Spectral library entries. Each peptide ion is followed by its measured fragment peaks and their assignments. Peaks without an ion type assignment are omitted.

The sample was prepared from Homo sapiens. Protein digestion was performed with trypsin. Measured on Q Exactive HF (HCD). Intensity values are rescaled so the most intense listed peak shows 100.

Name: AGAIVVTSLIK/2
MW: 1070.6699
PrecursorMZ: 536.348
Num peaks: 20
84.082 8 K-NH3 immonium
86.097 100 L/I immonium
101.072 6 a2
129.067 9 b2
129.103 10 y1-H2O
130.087 4 y1-NH3
147.114 8 y1
200.104 24 b3
242.150 3 int. GAI
260.199 4 y2
285.195 15 a4
313.187 8 b4
401.241 3 int. VTSL
412.255 3 b5
460.312 4 y4
561.366 9 y5
660.429 24 y6
759.501 32 y7
794.462 14 b9-H2O
872.587 4 y8
Match confidence: firm, 99%